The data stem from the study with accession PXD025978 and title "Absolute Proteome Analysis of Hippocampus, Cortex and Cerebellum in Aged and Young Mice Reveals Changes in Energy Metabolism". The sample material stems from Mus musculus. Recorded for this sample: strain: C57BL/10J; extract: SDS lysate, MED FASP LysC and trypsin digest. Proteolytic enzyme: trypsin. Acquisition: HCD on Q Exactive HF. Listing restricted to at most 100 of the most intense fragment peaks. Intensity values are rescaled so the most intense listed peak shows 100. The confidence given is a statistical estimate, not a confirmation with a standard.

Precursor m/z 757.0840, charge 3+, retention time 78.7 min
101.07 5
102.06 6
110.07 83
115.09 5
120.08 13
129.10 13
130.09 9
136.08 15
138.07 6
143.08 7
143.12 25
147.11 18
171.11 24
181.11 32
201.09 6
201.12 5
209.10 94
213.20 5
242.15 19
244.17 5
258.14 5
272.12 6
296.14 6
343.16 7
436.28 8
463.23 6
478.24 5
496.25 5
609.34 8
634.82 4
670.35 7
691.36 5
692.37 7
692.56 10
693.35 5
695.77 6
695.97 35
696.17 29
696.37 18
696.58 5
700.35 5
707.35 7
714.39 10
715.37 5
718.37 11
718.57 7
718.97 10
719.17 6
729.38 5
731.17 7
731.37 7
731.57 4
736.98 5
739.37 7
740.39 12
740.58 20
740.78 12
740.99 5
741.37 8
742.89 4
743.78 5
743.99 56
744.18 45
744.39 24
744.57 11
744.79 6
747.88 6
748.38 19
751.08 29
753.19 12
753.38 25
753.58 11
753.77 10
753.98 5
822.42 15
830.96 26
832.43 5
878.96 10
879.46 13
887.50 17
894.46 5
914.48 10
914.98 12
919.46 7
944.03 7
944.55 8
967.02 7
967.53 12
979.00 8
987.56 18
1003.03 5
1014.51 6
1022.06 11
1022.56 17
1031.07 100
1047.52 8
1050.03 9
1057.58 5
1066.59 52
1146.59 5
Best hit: HASSILPITEFSDITRRTPK
Confidence: probable, 90%
Lower-ranked matches: none
Mods: none | Chemical formula: C100H165N29O31 | Precursor mass error: +3.3 ppm | Matched intensity: 42% | Bonds covered: 9 of 19 | Protein's organism: Mus musculus | Measured neutral mass: 2268.230 Da | Residues whose order the peaks leave open: P7-D13, I14-T18
Explained peaks: 147.11 (y1+), 244.17 (y2+), 436.28 (y7++), 830.96 (y14++), 887.50 (y15++), 944.03 (y16++), 987.56 (y17++), 1031.07 (y18++), 1066.59 (y19++), 209.10 (b2+), 296.14 (b3+), 496.25 (b5+), 609.34 (b6+), 129.10 (y1-H2O+), 130.09 (y1-NH3+), 1022.06 (y18-H2O++), 1022.56 (y18-NH3++), 1057.58 (y19-H2O++), 478.24 (b5-H2O+), 181.11 (a2+), 751.08 (prec-H2O+++), 201.12 (internal-SI), 102.06 (imm. E), 110.07 (imm. H), 120.08 (imm. F)
Looks chimeric with: AVAAEALSTATHVQSQLQGMQK/3 at m/z 757.06, with 171.11 (b2+), 242.15 (b3+), 463.23 (y4+), 832.43 (y7+), 919.46 (y8+), 1146.59 (y10+)